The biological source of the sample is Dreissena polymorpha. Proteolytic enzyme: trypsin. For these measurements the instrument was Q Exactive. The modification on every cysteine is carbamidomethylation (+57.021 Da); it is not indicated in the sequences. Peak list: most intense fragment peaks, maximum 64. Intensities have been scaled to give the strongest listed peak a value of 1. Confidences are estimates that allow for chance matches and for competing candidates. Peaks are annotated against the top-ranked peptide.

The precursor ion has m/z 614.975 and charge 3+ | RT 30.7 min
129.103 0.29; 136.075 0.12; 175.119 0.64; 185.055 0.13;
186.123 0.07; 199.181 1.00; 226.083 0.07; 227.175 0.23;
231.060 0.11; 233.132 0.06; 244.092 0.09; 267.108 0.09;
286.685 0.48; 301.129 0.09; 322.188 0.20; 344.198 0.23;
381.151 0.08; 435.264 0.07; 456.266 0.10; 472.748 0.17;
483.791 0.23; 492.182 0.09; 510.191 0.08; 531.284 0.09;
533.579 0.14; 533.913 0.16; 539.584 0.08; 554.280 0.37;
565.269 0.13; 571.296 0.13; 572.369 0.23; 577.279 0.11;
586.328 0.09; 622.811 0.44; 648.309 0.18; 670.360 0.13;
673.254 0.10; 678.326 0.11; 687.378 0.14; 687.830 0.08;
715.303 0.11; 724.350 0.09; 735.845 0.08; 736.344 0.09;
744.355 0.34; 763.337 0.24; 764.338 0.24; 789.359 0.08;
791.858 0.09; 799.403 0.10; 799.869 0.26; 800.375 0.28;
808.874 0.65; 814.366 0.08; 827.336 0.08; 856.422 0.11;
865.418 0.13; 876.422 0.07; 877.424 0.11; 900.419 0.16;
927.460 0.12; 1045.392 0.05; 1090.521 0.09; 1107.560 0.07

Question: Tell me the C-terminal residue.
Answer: Arginine, i.e. R.

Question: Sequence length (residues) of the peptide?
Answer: It has 16 residues.

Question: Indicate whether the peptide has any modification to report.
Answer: No, there is none to report.

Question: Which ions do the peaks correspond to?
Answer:
- 136.075: Y immonium
- 175.119: y1
- 199.181: a2
- 226.083: int EN-H2O
- 227.175: b2
- 231.060: int DD
- 244.092: int EN
- 267.108: int EH
- 286.685: y5^2+
- 301.129: int HY
- 344.198: y6^2+
- 381.151: int NEH
- 456.266: y4-NH3
- 472.748: y9^2+
- 510.191: int ENEH
- 539.584: y14^3+
- 554.280: y10^2+
- 572.369: y5
- 577.279: y15^3+
- 622.811: y11^2+
- 670.360: y6-NH3
- 678.326: y12-H2O^2+
- 735.845: y13-NH3^2+
- 736.344: y13-NH3^2+ iso1
- 744.355: y13^2+
- 799.869: y14-H2O^2+
- 800.375: y14-H2O^2+ iso1
- 808.874: y14^2+
- 856.422: y8-NH3
- 865.418: y15^2+
- 927.460: y9-NH3
- 1090.521: y10-NH3
- 1107.560: y10

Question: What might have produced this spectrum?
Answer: {"LIENEHYAADDVAARR": "secure"}